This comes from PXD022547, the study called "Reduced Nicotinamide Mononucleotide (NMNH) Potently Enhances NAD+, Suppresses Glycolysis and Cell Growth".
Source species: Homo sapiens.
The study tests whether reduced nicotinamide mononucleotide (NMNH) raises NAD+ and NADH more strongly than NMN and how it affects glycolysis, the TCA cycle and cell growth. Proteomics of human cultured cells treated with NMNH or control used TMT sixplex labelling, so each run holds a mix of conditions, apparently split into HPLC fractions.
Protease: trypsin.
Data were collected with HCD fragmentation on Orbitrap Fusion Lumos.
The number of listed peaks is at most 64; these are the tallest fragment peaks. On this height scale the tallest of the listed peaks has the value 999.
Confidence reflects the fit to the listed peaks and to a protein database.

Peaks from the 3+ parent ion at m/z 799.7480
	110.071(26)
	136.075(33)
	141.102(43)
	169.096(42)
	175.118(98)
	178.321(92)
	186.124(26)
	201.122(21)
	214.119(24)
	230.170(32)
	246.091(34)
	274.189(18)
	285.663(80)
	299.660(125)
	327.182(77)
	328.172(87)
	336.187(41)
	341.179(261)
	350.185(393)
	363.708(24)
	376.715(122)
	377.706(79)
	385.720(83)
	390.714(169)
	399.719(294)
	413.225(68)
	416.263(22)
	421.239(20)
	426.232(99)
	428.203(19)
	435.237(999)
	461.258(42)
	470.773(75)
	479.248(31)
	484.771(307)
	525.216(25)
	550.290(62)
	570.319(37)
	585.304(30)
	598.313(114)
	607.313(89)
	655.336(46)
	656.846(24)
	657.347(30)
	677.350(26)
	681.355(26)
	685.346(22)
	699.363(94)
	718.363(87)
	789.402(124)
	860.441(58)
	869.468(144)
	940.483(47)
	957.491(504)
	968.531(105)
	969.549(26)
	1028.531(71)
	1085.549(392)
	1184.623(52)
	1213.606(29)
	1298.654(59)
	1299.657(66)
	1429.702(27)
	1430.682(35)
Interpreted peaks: imm(H) = 110.071, internal AP-CO = 141.102, internal AP = 169.096, y1 = 175.118, internal NV-CO = 186.124, internal TV = 201.122, internal NV = 214.119, whole tag = 230.170, internal MN = 246.091, y2 = 274.189, b4^2 = 299.660, b5-H2O^2 = 341.179, b5^2 = 350.185, b6-H2O^2 = 390.714, b6^2 = 399.719, y4 = 416.263, b7-H2O^2 = 426.232, b7^2 = 435.237, b3 = 461.258, y10^2 = 479.248, b8^2 = 484.771, b9^2 = 550.290, a4 = 570.319, b4 = 598.313, b10^2 = 607.313, b11^2 = 656.846, b11^2 13C = 657.347, b5-H2O = 681.355, b5 = 699.363, y7 = 718.363, y8 = 789.402, y9 = 860.441, b7 = 869.468, y10 = 957.491, b8 = 968.531, y11 = 1028.531, y12 = 1085.549, y13 = 1184.623, b10 = 1213.606, y14 = 1298.654, y14 13C = 1299.657, y15 = 1429.702
Suggested sequence: [+229.1629]-SGSHTVAVMNVGAPAAGMNAAVR
Reliability: high, 99%
Competing matches: -
Modifications: a TMT 6/10/11-plex tag on the N-terminus | Elemental formula: C97[13C]4H170N31[15N]O31S2 | Theoretical neutral mass: 2396.2256 Da | Intensity explained: 82% | Protein's organism: Homo sapiens | Neutral mass: 2396.222 Da